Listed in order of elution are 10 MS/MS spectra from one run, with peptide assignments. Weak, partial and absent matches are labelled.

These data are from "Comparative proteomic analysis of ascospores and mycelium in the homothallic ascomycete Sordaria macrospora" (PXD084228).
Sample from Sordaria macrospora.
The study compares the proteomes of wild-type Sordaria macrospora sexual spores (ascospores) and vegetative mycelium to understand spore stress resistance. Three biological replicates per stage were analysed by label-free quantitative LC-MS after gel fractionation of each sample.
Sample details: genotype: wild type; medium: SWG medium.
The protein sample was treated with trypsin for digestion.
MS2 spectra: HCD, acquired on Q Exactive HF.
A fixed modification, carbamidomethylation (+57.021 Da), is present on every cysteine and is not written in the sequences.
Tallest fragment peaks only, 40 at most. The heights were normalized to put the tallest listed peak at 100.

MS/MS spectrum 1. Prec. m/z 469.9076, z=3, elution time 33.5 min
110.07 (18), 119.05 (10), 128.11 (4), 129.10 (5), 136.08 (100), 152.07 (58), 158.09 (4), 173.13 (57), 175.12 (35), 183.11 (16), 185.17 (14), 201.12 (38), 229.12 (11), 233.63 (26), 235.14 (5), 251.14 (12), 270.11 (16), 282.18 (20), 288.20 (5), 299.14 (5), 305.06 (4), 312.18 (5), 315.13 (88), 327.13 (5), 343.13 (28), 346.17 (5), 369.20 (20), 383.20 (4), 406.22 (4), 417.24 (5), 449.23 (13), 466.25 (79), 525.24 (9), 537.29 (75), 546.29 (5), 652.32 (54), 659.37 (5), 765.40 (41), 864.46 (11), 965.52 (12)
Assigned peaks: 175.12 is y1, 537.29 is b4, 652.32 is b5, 765.40 is b6, 383.20 is b6++, 158.09 is y1-NH3, 110.07 is imm(H)
Possible sequences:
1. KFNFDIHPSFR (confidence 85%)
Precursor mass error: -6.1 ppm
Bond coverage: 4 of 10
Residues the ladder does not order: K1-F4, H7-F10

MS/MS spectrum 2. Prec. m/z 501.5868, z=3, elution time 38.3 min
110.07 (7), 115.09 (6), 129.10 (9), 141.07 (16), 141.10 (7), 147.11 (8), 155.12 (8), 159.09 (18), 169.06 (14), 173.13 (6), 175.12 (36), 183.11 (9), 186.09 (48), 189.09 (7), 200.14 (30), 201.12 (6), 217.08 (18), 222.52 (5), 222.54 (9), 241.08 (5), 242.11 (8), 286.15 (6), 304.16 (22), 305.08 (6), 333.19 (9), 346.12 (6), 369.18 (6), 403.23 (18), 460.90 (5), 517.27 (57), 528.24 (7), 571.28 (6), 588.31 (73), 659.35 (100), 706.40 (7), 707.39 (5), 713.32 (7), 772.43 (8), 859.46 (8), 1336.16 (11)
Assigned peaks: 175.12 is y1, 304.16 is y2, 403.23 is y3, 517.27 is y4, 588.31 is y5, 659.35 is y6, 772.43 is y7, 859.46 is y8, 186.09 is b2, 286.15 is y2-H2O, 571.28 is y5-NH3, 169.06 is b2-NH3, 369.18 is b4-NH3, 713.32 is b7-H2O, 173.13 is LS-CO internal, 183.11 is LS-H2O internal, 189.09 is SE-CO internal, 201.12 is LS internal, 217.08 is SE internal, 346.12 is SEE internal
Possible sequences:
1. ANLSEESLAANVER (confidence 99%)
Precursor mass error: +0.9 ppm
Bond coverage: 9 of 13
Residues the ladder does not order: A1-N2, L3-E6

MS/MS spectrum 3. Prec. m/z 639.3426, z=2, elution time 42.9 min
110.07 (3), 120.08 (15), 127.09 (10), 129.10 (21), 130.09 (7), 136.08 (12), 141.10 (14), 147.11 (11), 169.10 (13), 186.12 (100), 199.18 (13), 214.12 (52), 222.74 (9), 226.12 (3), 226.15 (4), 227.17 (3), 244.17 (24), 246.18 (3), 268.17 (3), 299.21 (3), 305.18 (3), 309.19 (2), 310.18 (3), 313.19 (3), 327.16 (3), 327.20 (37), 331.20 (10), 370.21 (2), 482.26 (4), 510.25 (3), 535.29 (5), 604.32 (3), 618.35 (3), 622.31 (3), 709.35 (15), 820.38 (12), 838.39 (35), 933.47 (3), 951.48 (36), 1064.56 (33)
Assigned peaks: 147.11 is y1, 244.17 is y2, 331.20 is y3, 535.29 is y5, 622.31 is y6, 709.35 is y7, 838.39 is y8, 951.48 is y9, 1064.56 is y10, 214.12 is b2, 327.20 is b3, 129.10 is y1-H2O, 130.09 is y1-NH3, 226.15 is y2-H2O, 313.19 is y3-H2O, 370.21 is y4-H2O, 820.38 is y8-H2O, 933.47 is y9-H2O, 309.19 is b3-H2O, 310.18 is b3-NH3, 186.12 is a2, 299.21 is a3, 199.18 is LI-CO internal, 227.17 is LI internal, 120.08 is imm(F)
Possible sequences:
1. NVLIESSFGSPK (confidence 99%)
Precursor mass error: +3.4 ppm
Bond coverage: 9 of 11
Residues the ladder does not order: N1-V2, F8-G9

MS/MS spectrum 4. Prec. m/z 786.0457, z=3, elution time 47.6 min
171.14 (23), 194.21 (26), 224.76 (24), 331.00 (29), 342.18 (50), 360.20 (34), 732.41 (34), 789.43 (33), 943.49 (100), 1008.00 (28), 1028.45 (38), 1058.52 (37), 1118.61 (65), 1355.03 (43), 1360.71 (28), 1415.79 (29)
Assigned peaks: 360.20 is y3, 732.41 is y7, 789.43 is y8, 943.49 is y10, 1058.52 is y11
Possible sequences:
1. ATEEALQDEPTIDGPGGTTIGQR (confidence 60%)

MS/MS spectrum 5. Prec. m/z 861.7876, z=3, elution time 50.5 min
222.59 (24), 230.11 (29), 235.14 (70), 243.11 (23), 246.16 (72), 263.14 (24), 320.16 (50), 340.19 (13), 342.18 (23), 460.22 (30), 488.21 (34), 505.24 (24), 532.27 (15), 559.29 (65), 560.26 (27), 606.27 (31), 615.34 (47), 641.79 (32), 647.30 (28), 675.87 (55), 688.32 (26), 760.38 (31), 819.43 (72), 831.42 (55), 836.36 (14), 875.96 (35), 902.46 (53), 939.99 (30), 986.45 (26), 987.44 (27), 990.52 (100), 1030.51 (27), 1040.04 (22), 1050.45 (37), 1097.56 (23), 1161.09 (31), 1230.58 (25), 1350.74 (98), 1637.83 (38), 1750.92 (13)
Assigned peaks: 615.34 is y5, 1350.74 is y12, 675.87 is y12++, 1637.83 is y15, 819.43 is y15++, 1750.92 is y16, 875.96 is y16++, 939.99 is y17++, 990.52 is y18++, 1040.04 is y19++, 1161.09 is y22++, 263.14 is b2, 320.16 is b3, 505.24 is b5, 488.21 is b5-NH3, 688.32 is b7-NH3, 235.14 is a2, 230.11 is TQ internal, 243.11 is GAN internal, 340.19 is LPE internal
Possible sequences:
1. VYGANVTQISAEPGSRPQLPEIEK (confidence 90%)
Precursor mass error: +2.7 ppm
Bond coverage: 9 of 23
Residues the ladder does not order: V1-Y2, A4-N5, S10-E12, P13-L19, P20-K24

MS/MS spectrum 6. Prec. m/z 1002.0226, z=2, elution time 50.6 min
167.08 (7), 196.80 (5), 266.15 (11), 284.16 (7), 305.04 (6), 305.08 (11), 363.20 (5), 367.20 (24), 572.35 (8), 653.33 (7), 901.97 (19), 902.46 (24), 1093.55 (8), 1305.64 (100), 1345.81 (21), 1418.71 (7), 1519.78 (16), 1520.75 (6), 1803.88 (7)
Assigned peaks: 572.35 is y5, 1093.55 is y9, 1305.64 is y11, 653.33 is y11++, 1418.71 is y12, 1519.78 is y13, 901.97 is y16++, 367.20 is b4-H2O, 266.15 is PSV-H2O internal, 284.16 is PSV internal, 902.46 is y16++ 13C
Possible sequences:
1. VTPSVTIPDDKYDALVNR (confidence 90%)
Precursor mass error: -3.2 ppm
Bond coverage: 6 of 17
Residues the ladder does not order: V1-T2, P3-V5, P8-D9, D10-D13, A14-R18

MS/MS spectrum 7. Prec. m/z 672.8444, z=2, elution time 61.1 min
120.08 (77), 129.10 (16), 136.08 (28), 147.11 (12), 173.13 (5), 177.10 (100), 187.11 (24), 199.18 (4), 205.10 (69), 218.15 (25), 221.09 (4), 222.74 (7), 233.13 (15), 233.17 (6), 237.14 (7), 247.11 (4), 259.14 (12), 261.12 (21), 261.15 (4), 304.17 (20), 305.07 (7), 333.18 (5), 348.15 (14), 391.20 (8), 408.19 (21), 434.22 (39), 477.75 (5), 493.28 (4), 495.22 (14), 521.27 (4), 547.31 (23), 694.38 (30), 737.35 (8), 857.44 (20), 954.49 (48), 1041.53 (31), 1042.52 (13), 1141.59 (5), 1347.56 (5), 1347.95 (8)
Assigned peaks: 147.11 is y1, 218.15 is y2, 333.18 is y3, 434.22 is y4, 547.31 is y5, 694.38 is y6, 857.44 is y7, 954.49 is y8, 477.75 is y8++, 1041.53 is y9, 205.10 is b2, 304.17 is b3, 391.20 is b4, 129.10 is y1-H2O, 177.10 is a2, 187.11 is VS internal, 233.13 is PY-CO internal, 261.12 is PY internal, 348.15 is SPY internal, 408.19 is PYF internal, 495.22 is SPYF internal, 521.27 is PYFI internal, 737.35 is PYFITD internal, 120.08 is imm(F), 136.08 is imm(Y)
Possible sequences:
1. GFVSPYFITDAK (confidence 99%)
Precursor mass error: -1.4 ppm
Bond coverage: 10 of 11
Residues the ladder does not order: G1-F2

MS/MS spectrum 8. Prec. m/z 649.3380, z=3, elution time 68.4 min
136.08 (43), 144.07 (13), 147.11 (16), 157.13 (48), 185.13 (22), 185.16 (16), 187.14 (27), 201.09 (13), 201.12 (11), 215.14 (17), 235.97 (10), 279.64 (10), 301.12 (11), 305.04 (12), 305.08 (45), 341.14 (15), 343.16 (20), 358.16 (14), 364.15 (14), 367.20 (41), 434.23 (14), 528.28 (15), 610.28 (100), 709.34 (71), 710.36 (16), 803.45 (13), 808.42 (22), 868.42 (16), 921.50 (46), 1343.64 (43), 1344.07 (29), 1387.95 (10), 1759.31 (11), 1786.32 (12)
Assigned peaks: 147.11 is y1, 367.20 is y3, 610.28 is y6, 709.34 is y7, 808.42 is y8, 921.50 is y9, 185.13 is b2, 157.13 is a2, 201.09 is AE internal, 201.12 is TV internal, 343.16 is VGGE internal, 364.15 is AEY internal, 136.08 is imm(Y)
Possible sequences:
1. ALAEYYNTVLVVGGEGYK (confidence 90%)
Precursor mass error: +4.6 ppm
Bond coverage: 7 of 17
Residues the ladder does not order: A1-L2, A3-V9, G13-E15, G16-Y17

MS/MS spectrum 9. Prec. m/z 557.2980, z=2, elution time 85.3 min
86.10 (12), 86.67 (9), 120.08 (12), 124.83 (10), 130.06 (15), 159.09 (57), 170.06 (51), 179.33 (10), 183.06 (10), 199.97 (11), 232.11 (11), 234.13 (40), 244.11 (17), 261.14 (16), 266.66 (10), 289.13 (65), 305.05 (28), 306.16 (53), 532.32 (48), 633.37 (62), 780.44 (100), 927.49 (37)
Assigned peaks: 532.32 is y4, 266.66 is y4++, 633.37 is y5, 780.44 is y6, 306.16 is a2, 86.10 is imm(L/I), 120.08 is imm(F), 159.09 is imm(W)
Possible sequences:
1. WFFTPLRF (confidence 90%)
Precursor mass error: +0.6 ppm
Bond coverage: 3 of 7
Residues the ladder does not order: W1-F2, P5-F8

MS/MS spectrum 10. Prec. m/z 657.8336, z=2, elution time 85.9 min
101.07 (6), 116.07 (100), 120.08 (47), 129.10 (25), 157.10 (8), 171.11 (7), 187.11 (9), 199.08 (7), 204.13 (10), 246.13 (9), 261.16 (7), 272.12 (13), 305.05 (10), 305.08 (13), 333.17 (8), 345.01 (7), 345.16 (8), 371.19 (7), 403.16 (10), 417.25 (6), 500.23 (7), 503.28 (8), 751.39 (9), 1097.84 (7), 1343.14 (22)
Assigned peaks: 116.07 is y1, 157.10 is b2, 272.12 is b3, 371.19 is b4, 500.23 is b5, 129.10 is a2, 345.16 is CIA internal, 403.16 is IEC internal
Possible sequences:
1. GVDVEIECIALP (confidence 90%)
Precursor mass error: -0.8 ppm
Bond coverage: 5 of 11
Residues the ladder does not order: G1-V2, I6-L11